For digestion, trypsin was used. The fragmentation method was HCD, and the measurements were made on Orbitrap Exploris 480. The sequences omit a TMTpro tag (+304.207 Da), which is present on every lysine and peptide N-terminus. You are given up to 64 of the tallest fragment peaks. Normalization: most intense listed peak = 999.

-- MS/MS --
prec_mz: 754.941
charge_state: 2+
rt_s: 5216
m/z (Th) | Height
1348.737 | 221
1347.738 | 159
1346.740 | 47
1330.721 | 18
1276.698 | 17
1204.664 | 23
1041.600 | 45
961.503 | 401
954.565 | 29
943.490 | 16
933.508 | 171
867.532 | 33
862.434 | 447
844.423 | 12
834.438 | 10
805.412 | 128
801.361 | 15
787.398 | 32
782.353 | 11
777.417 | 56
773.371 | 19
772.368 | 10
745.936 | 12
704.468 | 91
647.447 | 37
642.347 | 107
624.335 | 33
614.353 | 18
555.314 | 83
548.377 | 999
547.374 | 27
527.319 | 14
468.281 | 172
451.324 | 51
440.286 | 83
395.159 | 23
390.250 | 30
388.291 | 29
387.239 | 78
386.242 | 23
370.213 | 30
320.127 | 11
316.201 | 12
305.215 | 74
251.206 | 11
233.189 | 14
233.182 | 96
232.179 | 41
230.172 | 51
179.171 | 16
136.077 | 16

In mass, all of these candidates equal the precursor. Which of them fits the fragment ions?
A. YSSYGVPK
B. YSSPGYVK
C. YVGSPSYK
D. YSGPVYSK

A
Matched b and y ions: 13 for A, 7 for B, 3 for C and 5 for D.

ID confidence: confident, 99%
What each peak is:
| m/z | ion |
|---|---|
| 136.077 | imm Y |
| 305.215 | cleaved tag |
| 395.159 | internal SSYG |
| 440.286 | a1 |
| 451.324 | y1 |
| 468.281 | b1 |
| 527.319 | a2 |
| 548.377 | y2 |
| 555.314 | b2 |
| 614.353 | a3 |
| 624.335 | b3-H2O |
| 642.347 | b3 |
| 647.447 | y3 |
| 704.468 | y4 |
| 745.936 | parent-H2O++ |
| 777.417 | a4 |
| 787.398 | b4-H2O |
| 805.412 | b4 |
| 834.438 | a5 |
| 844.423 | b5-H2O |
| 862.434 | b5 |
| 867.532 | y5 |
| 933.508 | a6 |
| 943.490 | b6-H2O |
| 954.565 | y6 |
| 961.503 | b6 |
| 1041.600 | y7 |